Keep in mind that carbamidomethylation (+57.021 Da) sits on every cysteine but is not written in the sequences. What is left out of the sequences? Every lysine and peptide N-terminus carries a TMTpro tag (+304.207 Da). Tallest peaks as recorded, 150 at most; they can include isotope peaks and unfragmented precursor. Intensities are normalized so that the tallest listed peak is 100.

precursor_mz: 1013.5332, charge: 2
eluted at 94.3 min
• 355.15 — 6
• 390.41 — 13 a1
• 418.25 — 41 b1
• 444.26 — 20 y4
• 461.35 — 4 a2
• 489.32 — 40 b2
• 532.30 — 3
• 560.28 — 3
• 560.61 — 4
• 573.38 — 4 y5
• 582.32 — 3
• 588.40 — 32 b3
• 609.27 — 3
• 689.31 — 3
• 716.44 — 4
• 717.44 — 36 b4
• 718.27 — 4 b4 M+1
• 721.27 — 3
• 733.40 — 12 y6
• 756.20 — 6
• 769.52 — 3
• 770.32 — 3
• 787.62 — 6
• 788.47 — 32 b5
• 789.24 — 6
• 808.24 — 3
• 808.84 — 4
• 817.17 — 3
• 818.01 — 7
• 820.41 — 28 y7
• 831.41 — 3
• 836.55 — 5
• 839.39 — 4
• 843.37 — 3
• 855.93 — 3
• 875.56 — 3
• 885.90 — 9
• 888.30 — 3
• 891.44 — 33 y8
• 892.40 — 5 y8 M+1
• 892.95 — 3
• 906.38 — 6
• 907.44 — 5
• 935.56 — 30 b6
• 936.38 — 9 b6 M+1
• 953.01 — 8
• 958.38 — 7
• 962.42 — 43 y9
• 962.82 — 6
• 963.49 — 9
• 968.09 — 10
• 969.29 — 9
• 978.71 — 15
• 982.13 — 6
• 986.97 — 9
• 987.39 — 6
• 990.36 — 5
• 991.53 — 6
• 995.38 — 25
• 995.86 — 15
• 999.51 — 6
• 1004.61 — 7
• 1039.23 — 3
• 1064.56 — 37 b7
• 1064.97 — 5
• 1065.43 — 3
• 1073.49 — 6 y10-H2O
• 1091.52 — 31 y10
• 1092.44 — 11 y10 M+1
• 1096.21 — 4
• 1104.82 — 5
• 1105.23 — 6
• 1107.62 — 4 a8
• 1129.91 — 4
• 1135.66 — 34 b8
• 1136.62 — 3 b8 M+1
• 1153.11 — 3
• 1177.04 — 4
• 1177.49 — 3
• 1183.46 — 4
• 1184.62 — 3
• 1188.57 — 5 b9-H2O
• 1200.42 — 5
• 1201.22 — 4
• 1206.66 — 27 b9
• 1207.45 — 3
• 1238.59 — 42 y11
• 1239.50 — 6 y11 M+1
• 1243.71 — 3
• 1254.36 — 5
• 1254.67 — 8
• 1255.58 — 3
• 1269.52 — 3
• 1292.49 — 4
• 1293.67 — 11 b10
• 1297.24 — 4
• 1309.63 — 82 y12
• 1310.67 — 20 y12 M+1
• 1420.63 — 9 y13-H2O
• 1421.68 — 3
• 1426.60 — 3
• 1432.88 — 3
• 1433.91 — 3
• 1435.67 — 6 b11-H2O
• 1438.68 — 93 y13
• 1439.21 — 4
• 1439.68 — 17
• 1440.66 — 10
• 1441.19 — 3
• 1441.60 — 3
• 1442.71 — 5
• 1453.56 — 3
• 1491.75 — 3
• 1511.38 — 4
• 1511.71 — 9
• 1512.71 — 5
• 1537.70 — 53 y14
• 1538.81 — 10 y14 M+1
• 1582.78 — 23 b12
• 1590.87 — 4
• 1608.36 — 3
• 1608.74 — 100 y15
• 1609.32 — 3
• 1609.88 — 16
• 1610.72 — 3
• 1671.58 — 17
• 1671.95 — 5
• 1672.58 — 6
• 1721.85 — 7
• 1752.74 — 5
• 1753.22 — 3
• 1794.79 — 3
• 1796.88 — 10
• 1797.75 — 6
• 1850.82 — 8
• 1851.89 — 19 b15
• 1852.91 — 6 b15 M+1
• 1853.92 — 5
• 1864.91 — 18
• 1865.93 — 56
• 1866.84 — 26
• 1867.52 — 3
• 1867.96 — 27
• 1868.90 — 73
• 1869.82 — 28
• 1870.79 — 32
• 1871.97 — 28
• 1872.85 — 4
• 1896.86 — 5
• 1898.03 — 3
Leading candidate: LAVEAFEAASCEGLVR (confidence 99%)
PTMs: only the fixed ones
Formula: C82[13C]7H145N21[15N]2O28S
Monoisotopic mass: 2025.0526 Da
Precursor mass error: -0.4 ppm
Intensity explained: 55%
Backbone bonds with an ion: 13 of 15
Source protein: D-alanine--D-alanine ligase (ddl, A0A291QGW7)
Residues: 320-335
Protein's organism: Streptomyces formicae
Neutral mass: 2025.052 Da
Stretches of unproven order: G13-V15

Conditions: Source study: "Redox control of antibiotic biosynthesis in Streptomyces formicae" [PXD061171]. Biological source: Streptomyces formicae. Conditions of this sample: material: whole-cell biomass; medium: SFM agar; time: 5 days growth. The peptides result from digestion with trypsin. Fragmentation was carried out by CID, with Orbitrap Eclipse as the instrument. Fragments were measured at unit resolution, so match them within 0.5 m/z.